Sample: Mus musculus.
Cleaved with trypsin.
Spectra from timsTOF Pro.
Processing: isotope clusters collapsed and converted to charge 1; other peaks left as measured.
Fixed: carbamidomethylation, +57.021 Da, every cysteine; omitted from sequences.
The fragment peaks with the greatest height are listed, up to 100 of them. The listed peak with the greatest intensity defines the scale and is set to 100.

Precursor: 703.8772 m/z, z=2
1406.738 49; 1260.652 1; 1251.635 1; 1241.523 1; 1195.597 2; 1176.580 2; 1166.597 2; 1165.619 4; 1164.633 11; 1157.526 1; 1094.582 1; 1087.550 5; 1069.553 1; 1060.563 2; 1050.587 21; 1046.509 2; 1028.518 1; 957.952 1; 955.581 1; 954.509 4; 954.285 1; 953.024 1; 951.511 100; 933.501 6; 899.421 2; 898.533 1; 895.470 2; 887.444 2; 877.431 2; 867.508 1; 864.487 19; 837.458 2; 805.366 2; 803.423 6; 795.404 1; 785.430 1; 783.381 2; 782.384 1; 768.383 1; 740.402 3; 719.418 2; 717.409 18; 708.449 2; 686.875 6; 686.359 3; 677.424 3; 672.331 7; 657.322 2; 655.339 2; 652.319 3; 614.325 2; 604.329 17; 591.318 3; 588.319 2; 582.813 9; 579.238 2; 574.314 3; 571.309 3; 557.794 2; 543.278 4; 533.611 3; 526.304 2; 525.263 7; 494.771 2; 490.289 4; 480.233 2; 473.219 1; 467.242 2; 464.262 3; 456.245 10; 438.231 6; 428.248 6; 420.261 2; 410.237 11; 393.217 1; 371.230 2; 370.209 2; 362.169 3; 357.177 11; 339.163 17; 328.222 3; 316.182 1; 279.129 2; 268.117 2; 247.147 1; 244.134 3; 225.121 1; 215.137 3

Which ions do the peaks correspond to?
490.29: y3, 604.33: y4, 717.41: y5, 864.49: y6, 951.51: y7, 1050.59: y8, 1164.63: y9, 582.81: y9++, 357.18: b3, 456.25: b4, 543.28: b5, 803.42: b7, 1046.51: b9, 1260.65: b10, 933.50: y7-H2O, 574.31: y9-NH3++, 225.12: b2-H2O, 339.16: b3-H2O, 438.23: b4-H2O, 525.26: b5-H2O, 672.33: b6-H2O, 785.43: b7-H2O, 1028.52: b9-H2O, 215.14: a2, 428.25: a4, 571.31: int(INEK(hib))

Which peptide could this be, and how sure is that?
ELNVSFINEK(hib)K (0.85)

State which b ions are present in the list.
b3, b4, b5, b7, b9 and b10.

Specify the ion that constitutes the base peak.
At m/z 951.511: y7, corresponding to the last 7 residues (SFINEKK), charge 1+.